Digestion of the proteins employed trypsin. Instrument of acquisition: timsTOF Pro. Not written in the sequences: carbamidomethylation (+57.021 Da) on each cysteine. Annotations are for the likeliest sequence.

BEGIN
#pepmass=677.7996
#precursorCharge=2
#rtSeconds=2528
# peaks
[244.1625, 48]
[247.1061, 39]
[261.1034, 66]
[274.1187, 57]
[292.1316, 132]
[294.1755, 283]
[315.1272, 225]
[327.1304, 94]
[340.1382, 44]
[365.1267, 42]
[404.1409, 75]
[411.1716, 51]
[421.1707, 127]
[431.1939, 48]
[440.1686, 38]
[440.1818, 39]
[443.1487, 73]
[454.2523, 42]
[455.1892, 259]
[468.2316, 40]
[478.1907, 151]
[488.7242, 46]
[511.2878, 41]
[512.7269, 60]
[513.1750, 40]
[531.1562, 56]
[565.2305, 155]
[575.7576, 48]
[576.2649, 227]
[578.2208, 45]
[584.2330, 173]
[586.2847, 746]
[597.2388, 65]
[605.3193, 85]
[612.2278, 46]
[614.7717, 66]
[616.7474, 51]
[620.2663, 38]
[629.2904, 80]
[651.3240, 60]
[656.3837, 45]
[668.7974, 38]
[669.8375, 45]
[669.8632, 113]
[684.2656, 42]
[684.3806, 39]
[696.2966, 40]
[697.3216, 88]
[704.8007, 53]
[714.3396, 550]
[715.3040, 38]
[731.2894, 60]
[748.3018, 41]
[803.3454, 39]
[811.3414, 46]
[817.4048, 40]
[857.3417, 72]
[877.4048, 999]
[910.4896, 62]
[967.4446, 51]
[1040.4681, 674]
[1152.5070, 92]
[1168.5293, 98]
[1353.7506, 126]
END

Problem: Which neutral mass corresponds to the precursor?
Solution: Computed: 1353.585 Da. Method: (m/z − 1.00728) × 2.

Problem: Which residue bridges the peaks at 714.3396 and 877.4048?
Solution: The spacing of 163.0652 matches tyrosine (Y), whose residue mass is 163.0633.

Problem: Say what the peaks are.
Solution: y2 (294.1755); y4 (586.2847); y5 (714.3396); y6 (877.4048); y7 (1040.4681); y8 (1168.5293); b3 (315.1272); b4 (478.1907); y5-NH3 (697.3216); y8-H2O^2 (575.7576); prec-H2O^2 (668.7974); internal-YY (327.1304); internal-EQY (421.1707); internal-YEF (440.1818); internal-QYY (455.1892); internal-EQYY (584.2330)

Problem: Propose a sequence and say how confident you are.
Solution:
1. GEQYYQYEFK, probability 99%